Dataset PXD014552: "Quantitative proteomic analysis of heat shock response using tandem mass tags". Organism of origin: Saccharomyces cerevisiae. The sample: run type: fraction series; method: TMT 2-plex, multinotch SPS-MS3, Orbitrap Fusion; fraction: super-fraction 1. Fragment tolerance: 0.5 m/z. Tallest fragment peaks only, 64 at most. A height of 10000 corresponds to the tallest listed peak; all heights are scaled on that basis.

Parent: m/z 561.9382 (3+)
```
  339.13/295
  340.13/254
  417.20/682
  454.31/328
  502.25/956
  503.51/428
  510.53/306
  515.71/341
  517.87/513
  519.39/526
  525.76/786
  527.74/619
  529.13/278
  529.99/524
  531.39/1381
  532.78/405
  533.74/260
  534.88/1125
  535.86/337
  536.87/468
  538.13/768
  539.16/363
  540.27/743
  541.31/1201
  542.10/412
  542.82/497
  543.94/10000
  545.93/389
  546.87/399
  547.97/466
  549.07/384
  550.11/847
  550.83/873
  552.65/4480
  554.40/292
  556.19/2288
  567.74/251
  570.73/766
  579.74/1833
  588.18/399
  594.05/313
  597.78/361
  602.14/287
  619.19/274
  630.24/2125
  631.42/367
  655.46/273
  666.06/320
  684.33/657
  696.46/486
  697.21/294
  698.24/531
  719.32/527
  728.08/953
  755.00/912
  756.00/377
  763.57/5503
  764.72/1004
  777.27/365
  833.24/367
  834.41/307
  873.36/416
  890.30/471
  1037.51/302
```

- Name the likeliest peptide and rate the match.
  (+229.16)-SGQGAFGNMC(+57.02)RGGR
Assignment confidence: almost certain, 99%

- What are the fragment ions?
  556.19  p-H2O+++
630.24  b(5)
531.39  b(9)-H2O++ or a(4)
541.31  b(4)-H2O
502.25  b(3)
684.33  y(13)++
527.74  y(9)++
631.42  b(5) M+1
777.27  b(6)
454.31  y(8)++

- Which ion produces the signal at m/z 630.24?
  The peak at m/z 630.24 is the ion b(5), which here means the first 5 residues (SGQGA), charge 1+.